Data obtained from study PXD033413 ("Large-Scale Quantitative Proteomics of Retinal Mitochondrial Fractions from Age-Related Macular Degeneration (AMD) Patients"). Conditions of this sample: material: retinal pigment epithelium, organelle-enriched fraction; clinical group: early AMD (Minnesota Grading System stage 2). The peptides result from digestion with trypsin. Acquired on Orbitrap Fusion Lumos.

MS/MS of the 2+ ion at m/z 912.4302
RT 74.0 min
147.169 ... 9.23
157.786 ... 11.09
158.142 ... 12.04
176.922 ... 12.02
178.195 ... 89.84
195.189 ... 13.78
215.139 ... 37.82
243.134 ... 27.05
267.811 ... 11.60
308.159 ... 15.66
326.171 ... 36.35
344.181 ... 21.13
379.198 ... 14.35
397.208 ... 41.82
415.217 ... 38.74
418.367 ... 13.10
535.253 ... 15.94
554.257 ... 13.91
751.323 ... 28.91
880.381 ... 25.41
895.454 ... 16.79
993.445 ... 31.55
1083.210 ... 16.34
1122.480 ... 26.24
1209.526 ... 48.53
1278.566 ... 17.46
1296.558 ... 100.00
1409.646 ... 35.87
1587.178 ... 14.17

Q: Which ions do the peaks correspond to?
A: 1296.56: y11, 1209.53: y10, 397.21: b4-H2O, 415.22: b4, 215.14: a2, 326.17: b3-H2O, 1409.65: y12, 993.45: y8, 751.32: y6, 243.13: b2, 1122.48: y9, 880.38: y7, 344.18: b3, 1278.57: y11-H2O, 535.25: y4

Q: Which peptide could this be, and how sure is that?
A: EITALSSEIESEQEMK
Confidence: 99%

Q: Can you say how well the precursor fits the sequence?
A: Theoretical m/z = 912.4326, thus error = -2.6 ppm.

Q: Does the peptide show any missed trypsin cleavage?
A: No missed sites.

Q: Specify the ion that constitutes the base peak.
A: The peak at m/z 1296.558 is assigned to y11, which represents the last 11 residues (SSEIESEQEMK), charge 1+.

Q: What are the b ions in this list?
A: b2, b3 and b4.